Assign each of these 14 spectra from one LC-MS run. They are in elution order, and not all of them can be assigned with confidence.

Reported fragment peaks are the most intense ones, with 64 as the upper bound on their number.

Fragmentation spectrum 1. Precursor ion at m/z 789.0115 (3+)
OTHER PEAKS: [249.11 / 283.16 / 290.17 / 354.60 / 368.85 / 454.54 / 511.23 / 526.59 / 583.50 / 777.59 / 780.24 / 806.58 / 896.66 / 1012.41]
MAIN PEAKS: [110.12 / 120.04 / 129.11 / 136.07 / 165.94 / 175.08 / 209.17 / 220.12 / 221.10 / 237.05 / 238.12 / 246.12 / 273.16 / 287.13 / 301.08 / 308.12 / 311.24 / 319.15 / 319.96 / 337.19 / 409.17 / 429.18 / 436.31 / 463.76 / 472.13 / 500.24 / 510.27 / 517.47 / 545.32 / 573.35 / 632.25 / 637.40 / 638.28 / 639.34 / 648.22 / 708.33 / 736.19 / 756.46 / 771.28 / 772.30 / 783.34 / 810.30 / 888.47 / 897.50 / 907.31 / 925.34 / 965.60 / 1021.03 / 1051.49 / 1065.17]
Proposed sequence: unidentified

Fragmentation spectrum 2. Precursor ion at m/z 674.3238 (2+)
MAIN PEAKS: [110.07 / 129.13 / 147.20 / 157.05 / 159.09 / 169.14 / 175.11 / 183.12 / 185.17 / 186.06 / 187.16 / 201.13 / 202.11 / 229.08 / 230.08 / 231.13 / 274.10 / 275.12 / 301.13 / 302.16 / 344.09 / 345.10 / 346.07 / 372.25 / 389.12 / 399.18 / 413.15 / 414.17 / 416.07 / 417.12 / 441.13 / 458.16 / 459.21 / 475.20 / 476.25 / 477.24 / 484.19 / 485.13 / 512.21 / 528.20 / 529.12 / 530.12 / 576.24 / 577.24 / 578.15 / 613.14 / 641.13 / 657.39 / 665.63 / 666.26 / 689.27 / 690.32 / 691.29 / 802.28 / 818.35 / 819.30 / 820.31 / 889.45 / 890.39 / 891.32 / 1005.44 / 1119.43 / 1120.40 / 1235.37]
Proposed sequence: IDDNAELTSN[+0.9840]VR
Assignment confidence: almost certain
Other possibilities: none in contention
Identified fragments:
175.11: y1
274.10: y2
389.12: y3
476.25: y4
577.24: y5
690.32: y6
346.07: y6^2
819.30: y7
890.39: y8
1119.43: y10
229.08: b2
344.09: b3
458.16: b4
157.05: y1-H2O
459.21: y4-NH3
441.13: b4-NH3
512.21: b5-NH3
641.13: b6-NH3
201.13: a2
578.15: y5+i

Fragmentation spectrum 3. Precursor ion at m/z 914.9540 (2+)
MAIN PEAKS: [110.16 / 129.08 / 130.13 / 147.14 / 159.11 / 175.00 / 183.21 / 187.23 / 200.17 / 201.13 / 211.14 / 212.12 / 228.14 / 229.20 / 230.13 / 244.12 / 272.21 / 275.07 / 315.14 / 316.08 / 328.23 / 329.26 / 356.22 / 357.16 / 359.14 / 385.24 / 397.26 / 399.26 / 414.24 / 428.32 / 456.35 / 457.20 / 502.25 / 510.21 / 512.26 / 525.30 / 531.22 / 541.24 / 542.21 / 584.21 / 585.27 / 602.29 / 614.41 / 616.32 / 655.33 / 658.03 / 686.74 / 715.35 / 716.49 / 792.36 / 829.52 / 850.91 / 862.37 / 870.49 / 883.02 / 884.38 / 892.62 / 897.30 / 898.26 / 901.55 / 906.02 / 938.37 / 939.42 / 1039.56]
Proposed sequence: SVQVSC[+57.0215]QTPEQAQLPR with an M+1 precursor
Assignment confidence: almost certain
Other possibilities: none in contention
Identified fragments:
175.00: y1
272.21: y2
385.24: y3
584.21: y5
938.37: y8
1039.56: y9
187.23: b2
315.14: b3
414.24: b4
159.11: a2

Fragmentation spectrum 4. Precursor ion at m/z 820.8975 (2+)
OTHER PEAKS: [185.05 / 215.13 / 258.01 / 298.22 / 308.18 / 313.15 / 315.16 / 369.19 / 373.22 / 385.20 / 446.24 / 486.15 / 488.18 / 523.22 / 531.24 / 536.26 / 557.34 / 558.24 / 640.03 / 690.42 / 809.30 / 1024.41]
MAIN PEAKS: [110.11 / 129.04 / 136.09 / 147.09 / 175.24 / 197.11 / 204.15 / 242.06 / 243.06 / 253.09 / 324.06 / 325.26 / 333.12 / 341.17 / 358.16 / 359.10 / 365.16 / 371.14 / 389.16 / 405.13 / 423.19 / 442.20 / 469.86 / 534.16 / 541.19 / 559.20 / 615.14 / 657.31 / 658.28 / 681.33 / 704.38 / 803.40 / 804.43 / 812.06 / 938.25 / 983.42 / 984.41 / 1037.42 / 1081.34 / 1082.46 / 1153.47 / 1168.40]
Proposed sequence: DGSQ[+0.9840]VAVPNDPTNLGR
Assignment confidence: highly likely
Other possibilities: none in contention
Identified fragments:
657.31: y6
983.42: y9
1082.46: y10
1153.47: y11
389.16: b4
488.18: b5
559.20: b6
658.28: b7
1081.34: b11
442.20: y4-NH3
242.06: b3-H2O
371.14: b4-H2O
541.19: b6-H2O
531.24: a6
812.06: precursor-H2O^2

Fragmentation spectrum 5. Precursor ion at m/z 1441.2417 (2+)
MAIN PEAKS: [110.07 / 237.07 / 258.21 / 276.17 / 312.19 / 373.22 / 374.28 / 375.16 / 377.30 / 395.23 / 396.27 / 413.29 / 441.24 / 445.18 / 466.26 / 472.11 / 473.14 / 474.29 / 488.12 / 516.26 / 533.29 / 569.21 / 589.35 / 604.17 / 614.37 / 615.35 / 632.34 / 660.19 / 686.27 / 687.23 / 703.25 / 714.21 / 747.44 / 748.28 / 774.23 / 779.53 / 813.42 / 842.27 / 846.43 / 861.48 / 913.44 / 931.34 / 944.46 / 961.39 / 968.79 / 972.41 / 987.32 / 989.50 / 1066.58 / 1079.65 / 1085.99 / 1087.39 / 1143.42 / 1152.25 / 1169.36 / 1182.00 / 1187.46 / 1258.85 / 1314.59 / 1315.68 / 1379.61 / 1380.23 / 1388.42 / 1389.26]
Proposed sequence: QLAMH[+57.0215]VAASKPEFVKPEDVSADVVEK
Assignment confidence: less likely
Other possibilities: QLAMHVAASK[+57.0215]PEFVKPEDVSADVVEK - less likely; QLAMHVAASKPEFVK[+57.0215]PEDVSADVVEK - less likely
Identified fragments under the best match:
276.17: y2
375.16: y3
474.29: y4
589.35: y5
660.19: y6
747.44: y7
846.43: y8
961.39: y9
1187.46: y11
1315.68: y12
258.21: y2-H2O
944.46: y9-NH3
861.48: b8-H2O
1066.58: a10
748.28: y7+i

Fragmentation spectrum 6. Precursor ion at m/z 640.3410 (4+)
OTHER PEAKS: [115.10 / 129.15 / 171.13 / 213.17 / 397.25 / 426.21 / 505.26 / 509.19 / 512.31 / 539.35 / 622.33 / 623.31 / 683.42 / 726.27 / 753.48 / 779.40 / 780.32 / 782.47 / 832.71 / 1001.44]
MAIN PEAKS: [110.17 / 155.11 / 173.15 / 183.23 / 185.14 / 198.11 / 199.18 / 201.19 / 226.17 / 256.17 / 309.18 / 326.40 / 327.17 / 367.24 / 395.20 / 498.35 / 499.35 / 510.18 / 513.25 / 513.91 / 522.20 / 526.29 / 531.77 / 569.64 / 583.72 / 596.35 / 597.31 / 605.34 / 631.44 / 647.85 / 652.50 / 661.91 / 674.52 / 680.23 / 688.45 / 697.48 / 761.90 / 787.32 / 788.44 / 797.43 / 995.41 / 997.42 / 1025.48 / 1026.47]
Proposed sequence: no peptide assigned

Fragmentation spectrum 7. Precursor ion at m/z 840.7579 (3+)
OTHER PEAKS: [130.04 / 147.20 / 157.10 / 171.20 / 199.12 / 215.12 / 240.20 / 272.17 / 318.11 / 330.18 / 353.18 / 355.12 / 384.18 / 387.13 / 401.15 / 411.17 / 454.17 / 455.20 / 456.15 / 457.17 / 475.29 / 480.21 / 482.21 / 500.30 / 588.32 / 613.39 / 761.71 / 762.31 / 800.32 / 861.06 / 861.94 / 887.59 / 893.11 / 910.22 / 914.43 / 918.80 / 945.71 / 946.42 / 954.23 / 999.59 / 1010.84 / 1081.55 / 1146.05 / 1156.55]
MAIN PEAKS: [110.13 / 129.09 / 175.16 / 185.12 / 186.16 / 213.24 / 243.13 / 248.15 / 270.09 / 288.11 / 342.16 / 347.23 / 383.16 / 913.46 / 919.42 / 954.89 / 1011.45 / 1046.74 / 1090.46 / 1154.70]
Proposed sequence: VLESAIANAEHNDGADIDD[-18.0106]LKVTK
Assignment confidence: about even
Other possibilities: VLESAIANAEHNDGADID[-18.0106]DLKVTK - about even
Identified fragments under the best match:
147.20: y1
248.15: y2
347.23: y3
475.29: y4
588.32: y5
800.32: y7
913.46: y8
1156.55: y11
861.94: y16^2
919.42: y17^2
954.89: y18^2
1010.84: y19^2
1046.74: y20^2
1090.46: y21^2
1154.70: y22^2
213.24: b2
342.16: b3
215.12: b4^2
500.30: b5
613.39: b6
861.06: b17^2
129.09: y1-H2O
330.18: y3-NH3
411.17: b4-H2O
482.21: b5-H2O
185.12: a2
401.15: a4 or y7^2
110.13: H immonium
914.43: y8+i

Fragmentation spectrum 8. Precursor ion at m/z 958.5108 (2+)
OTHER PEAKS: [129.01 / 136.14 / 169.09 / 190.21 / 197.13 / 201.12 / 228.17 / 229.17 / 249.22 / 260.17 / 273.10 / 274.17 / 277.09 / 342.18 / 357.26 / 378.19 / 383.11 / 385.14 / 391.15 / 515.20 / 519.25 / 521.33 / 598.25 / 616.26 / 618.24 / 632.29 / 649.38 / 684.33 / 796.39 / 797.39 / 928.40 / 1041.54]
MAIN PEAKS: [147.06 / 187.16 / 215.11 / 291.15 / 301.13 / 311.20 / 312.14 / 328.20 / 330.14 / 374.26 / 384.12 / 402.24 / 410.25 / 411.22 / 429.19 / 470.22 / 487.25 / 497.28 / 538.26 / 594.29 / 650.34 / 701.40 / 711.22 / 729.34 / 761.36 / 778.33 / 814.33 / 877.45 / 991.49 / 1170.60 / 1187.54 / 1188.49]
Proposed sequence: VDITN[+0.9840]GQPVNVQYLNIK
Assignment confidence: highly likely
Other possibilities: VDITNGQ[+0.9840]PVNVQYLNIK - less likely
Identified fragments under the best match:
147.06: y1
260.17: y2
374.26: y3
487.25: y4
650.34: y5
778.33: y6
877.45: y7
991.49: y8
1187.54: y10
594.29: y10^2
215.11: b2
328.20: b3
429.19: b4
729.34: b7
129.01: y1-H2O
470.22: y4-NH3
632.29: y5-H2O
761.36: y6-NH3
1170.60: y10-NH3
197.13: b2-H2O
411.22: b4-H2O
711.22: b7-H2O
187.16: a2
136.14: Y immonium
1188.49: y10+i

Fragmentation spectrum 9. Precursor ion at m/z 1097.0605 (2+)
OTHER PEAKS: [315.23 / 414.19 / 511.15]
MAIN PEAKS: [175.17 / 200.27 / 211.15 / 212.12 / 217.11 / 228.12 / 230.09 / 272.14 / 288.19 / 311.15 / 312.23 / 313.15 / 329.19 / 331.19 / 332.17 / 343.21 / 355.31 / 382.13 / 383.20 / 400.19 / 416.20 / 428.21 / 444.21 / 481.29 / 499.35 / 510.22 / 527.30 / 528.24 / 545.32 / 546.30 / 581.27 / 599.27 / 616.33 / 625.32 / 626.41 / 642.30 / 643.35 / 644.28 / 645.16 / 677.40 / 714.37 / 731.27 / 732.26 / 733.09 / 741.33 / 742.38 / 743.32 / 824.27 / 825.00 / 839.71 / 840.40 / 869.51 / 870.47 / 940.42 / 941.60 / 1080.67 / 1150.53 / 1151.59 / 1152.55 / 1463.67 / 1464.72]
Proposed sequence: TN[+0.9840]NLTADPTNPLAQVPAGEIR
Assignment confidence: highly likely
Other possibilities: TNN[+0.9840]LTADPTNPLAQVPAGEIR - less likely
Identified fragments under the best match:
175.17: y1
288.19: y2
642.30: y6
741.33: y7
869.51: y8
940.42: y9
1150.53: y11
825.00: y16^2
217.11: b2
331.19: b3
444.21: b4
616.33: b6
731.27: b7
400.19: y3-NH3
625.32: y6-NH3
313.15: b3-H2O
599.27: b6-NH3
714.37: b7-NH3
416.20: a4
528.24: b5-NH3 or y5-NH3
545.32: y5 or b5

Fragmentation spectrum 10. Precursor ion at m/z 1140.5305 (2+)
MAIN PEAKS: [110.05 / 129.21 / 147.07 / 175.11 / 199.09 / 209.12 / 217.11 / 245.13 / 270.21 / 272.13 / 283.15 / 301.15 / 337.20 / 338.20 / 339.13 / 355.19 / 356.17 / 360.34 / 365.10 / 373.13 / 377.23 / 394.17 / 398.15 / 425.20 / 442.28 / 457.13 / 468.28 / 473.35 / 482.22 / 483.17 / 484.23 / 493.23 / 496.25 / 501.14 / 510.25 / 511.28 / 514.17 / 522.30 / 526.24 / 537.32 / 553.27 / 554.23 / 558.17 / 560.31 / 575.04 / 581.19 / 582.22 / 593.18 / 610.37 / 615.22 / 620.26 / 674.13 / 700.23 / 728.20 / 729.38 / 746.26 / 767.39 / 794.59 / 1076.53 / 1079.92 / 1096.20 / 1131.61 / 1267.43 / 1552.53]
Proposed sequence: LMQHAFPTEEMFQ[+0.9840]ESIANR
Assignment confidence: about even
Other possibilities: LMQHAFPTEEMFQESIANR with an M+1 precursor - less likely
Identified fragments under the best match:
175.11: y1
360.34: y3
473.35: y4
560.31: y5
1096.20: y9
1552.53: y13
245.13: b2
373.13: b3
510.25: b4
581.19: b5
728.20: b6
355.19: b3-H2O
493.23: b4-NH3
217.11: a2
1131.61: precursor-H2O^2
110.05: H immonium
729.38: b6+i

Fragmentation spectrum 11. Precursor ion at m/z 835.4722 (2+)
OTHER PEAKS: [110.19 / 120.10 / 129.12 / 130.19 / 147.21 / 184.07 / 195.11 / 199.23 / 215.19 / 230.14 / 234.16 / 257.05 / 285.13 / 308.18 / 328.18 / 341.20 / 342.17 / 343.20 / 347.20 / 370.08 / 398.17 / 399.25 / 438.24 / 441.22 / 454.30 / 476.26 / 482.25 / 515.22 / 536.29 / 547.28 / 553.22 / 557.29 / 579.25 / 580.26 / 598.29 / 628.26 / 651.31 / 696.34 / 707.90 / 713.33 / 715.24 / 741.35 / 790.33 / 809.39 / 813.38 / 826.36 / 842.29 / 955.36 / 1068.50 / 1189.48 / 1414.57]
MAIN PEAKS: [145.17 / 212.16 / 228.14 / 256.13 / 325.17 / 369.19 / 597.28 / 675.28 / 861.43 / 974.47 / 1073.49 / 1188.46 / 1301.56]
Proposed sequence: [+26.0157]-TQLIDVIADKAELSK
Assignment confidence: highly likely
Other possibilities: none in contention
Identified fragments:
147.21: y1
234.16: y2
347.20: y3
476.26: y4
547.28: y5
675.28: y6
790.33: y7
861.43: y8
974.47: y9
1073.49: y10
1188.46: y11
1301.56: y12
651.31: y12^2
1414.57: y13
707.90: y13^2
256.13: b2
369.19: b3
482.25: b4
597.28: b5
696.34: b6
809.39: b7
129.12: y1-H2O
579.25: b5-H2O
228.14: a2
341.20: a3
454.30: a4
370.08: b3+i
598.29: b5+i
1189.48: y11+i

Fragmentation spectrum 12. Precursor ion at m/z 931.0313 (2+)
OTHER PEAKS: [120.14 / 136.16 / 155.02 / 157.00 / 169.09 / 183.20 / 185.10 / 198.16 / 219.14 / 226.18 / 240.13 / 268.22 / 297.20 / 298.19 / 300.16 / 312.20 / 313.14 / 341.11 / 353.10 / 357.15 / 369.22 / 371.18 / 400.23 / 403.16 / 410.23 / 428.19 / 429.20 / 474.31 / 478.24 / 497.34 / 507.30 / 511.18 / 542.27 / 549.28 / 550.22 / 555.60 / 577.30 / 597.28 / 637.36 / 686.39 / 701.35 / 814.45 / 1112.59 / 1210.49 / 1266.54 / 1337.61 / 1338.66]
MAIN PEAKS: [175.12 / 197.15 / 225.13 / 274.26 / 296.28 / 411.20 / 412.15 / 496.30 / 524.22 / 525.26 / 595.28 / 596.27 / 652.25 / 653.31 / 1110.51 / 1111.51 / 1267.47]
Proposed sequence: [+26.0157]-VVADIAGVPAQINIAEVR
Assignment confidence: highly likely
Other possibilities: none in contention
Identified fragments:
175.12: y1
274.26: y2
403.16: y3
474.31: y4
701.35: y6
814.45: y7
1110.51: y10
1266.54: y12
1337.61: y13
225.13: b2
296.28: b3
411.20: b4
524.22: b5
595.28: b6
652.25: b7
157.00: y1-H2O
577.30: b6-H2O
197.15: a2
268.22: a3
496.30: a5
412.15: b4+i
525.26: b5+i

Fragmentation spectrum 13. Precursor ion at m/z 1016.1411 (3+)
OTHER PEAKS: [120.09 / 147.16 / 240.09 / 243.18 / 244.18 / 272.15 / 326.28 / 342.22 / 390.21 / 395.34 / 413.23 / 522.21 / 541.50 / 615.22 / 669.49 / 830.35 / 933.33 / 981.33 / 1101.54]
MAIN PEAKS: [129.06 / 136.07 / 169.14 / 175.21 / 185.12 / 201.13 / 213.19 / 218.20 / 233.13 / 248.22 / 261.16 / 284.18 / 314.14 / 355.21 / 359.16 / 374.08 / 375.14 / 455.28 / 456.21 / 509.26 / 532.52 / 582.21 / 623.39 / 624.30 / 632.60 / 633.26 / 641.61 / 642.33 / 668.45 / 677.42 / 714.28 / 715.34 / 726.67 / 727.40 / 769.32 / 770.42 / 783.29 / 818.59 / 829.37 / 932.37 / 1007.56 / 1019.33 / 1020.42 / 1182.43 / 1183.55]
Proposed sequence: YPN[+0.9840]GQM[+15.9949]GSETVTAVIAEVYSYPYNFTK
Assignment confidence: more likely than not
Other possibilities: YPNGQ[+0.9840]M[+15.9949]GSETVTAVIAEVYSYPYNFTK - less likely
Identified fragments under the best match:
147.16: y1
248.22: y2
395.34: y3
509.26: y4
769.32: y6
932.37: y7
1019.33: y8
1182.43: y9
261.16: b2
981.33: b9
677.42: b13^2
726.67: b14^2
783.29: b15^2
129.06: y1-H2O
359.16: b3-NH3
668.45: b13-H2O^2
233.13: a2
120.09: F immonium
136.07: Y immonium
770.42: y6+i
933.33: y7+i
1020.42: y8+i
1183.55: y9+i

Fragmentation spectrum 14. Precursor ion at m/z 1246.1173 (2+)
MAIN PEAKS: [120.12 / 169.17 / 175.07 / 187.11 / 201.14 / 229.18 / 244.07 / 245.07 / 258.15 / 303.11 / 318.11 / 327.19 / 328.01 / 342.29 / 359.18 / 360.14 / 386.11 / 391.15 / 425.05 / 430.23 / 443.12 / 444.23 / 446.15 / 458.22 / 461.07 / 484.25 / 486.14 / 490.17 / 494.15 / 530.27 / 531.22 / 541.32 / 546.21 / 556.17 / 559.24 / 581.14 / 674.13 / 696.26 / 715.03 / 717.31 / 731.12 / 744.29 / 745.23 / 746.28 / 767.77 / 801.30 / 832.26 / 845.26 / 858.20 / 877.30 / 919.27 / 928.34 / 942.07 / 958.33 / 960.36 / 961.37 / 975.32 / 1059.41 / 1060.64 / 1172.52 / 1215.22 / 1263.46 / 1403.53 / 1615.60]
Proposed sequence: AEGDGEGFIVIDDLVDTGGTAVAIR with an M+1 precursor
Assignment confidence: about even
Other possibilities: none in contention
Identified fragments:
175.07: y1
359.18: y3
458.22: y4
744.29: y8
845.26: y9
960.36: y10
1172.52: y12
258.15: b3
559.24: b6
975.32: b10
858.20: b9-H2O
1403.53: a14
1059.41: y11 or y21^2
120.12: F immonium
961.37: y10+i

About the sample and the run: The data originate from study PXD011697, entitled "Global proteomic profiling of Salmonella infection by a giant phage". The sample is from Salmonella phage SPN3US. Recorded for this sample: material: cells; medium: M9CA medium with glucose. Protein cleavage by trypsin. Instrument = Orbitrap Fusion Lumos. The fragment scans are low resolution (about ±0.5 m/z).